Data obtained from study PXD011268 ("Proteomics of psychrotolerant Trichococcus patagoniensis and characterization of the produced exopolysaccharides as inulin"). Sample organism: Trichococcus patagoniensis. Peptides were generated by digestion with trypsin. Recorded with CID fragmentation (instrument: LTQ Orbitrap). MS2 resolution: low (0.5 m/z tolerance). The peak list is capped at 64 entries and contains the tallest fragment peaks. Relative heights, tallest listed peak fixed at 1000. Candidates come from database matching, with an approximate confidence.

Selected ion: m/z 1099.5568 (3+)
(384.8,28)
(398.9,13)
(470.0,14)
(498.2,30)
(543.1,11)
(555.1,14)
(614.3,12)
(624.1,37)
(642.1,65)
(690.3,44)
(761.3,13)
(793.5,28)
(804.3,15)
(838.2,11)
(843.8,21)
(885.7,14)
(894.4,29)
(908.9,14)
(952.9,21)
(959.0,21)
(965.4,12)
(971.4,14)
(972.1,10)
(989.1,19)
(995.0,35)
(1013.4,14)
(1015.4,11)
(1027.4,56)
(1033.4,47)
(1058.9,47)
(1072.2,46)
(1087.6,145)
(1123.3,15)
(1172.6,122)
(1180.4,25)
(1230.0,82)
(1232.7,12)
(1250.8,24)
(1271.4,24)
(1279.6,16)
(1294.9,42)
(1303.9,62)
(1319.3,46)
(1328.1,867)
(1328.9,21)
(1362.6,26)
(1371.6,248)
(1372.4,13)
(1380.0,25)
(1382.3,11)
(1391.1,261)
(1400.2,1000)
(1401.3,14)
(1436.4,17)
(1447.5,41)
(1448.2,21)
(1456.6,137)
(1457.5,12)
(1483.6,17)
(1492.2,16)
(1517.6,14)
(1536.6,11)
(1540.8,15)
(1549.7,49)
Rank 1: VVDALGSPVDGLGSIETTGTRPVENAAPGVM[Oxidation]DR, 98%
Modified residues: oxidation on M31
Formula: C138H230N40O51S
Calculated mass: 3295.6354 Da
From protein: ATP synthase subunit alpha (atpA, A0A2T5IN56)
Ion assignments: y28²⁺ = 1400.2; y26²⁺ = 1328.1; y28-H2O²⁺ = 1391.1; y27²⁺ = 1371.6; y21²⁺ = 1087.6; y29²⁺ = 1456.6; y23²⁺ = 1172.6; y24²⁺ = 1230.0; b7 = 642.1; b27²⁺ = 1303.9; y31²⁺ = 1549.7; y20²⁺ = 1058.9; y31³⁺ = 1033.4; y6 = 690.3; y29-H2O²⁺ = 1447.5; b5 = 498.2; y17²⁺ = 894.4; y15²⁺ = 793.5; b13 = 1180.4; y12 = 1271.4; y18²⁺ = 959.0; y16²⁺ = 843.8